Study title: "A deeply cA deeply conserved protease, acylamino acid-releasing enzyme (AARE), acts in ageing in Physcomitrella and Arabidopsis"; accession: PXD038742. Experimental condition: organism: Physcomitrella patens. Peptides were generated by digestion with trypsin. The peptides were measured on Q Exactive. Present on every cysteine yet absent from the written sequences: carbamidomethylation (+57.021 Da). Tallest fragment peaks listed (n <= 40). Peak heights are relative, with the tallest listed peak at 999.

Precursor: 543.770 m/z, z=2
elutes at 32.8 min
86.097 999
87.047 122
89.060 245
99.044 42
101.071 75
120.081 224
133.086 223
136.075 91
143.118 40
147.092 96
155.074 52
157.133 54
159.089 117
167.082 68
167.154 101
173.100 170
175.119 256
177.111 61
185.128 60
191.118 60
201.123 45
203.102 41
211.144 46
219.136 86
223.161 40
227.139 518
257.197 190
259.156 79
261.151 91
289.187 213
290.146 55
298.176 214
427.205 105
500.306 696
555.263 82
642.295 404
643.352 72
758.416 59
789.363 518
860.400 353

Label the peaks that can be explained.
immonium L/I = 86.10, immonium Q = 101.07, immonium F = 120.08, int LA-CO = 157.13, y1 = 175.12, int LA = 185.13, b2 = 227.14, y2 = 290.15, b3 = 298.18, y3 = 427.21, y4 = 555.26, y5 = 642.30, y6 = 789.36, y7 = 860.40

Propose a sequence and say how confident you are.
(+42.01)-ALAFSQHDR
Confidence: 99%
Next best: none found

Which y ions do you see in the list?
y1, y2, y3, y4, y5, y6 and y7.

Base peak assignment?
What appears at m/z 86.097 is immonium L/I, namely the immonium ion of leucine or isoleucine.

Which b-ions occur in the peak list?
b2 and b3.